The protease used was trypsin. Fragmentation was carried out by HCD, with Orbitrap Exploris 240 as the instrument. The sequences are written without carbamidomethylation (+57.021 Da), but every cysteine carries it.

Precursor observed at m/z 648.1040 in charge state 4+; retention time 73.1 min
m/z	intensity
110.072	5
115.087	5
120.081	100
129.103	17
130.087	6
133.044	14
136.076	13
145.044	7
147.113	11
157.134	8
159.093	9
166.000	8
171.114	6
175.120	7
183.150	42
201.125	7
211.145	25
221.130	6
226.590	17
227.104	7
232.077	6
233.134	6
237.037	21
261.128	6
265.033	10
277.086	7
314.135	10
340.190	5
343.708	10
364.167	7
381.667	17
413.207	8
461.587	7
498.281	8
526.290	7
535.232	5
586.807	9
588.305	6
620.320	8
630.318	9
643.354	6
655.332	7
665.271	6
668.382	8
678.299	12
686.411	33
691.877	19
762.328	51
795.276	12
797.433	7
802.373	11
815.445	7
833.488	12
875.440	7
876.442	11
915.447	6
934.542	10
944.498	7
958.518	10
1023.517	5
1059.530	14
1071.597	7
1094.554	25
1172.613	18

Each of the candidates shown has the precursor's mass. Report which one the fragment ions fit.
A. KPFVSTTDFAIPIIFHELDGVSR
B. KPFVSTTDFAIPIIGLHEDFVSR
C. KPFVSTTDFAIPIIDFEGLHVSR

C, i.e. KPFVSTTDFAIPIIDFEGLHVSR.

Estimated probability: 99%
Assignments: immonium H = 110.072, immonium F = 120.081, y1+ = 175.120, y12+++ = 461.587, y4+ = 498.281, y10++ = 586.807, y11++ = 643.354, y6+ = 668.382, y12++ = 691.877, y7+ = 797.433, b8+ = 876.442, y8+ = 944.498, b9+ = 1023.517, y9+ = 1059.530, b10+ = 1094.554, y10+ = 1172.613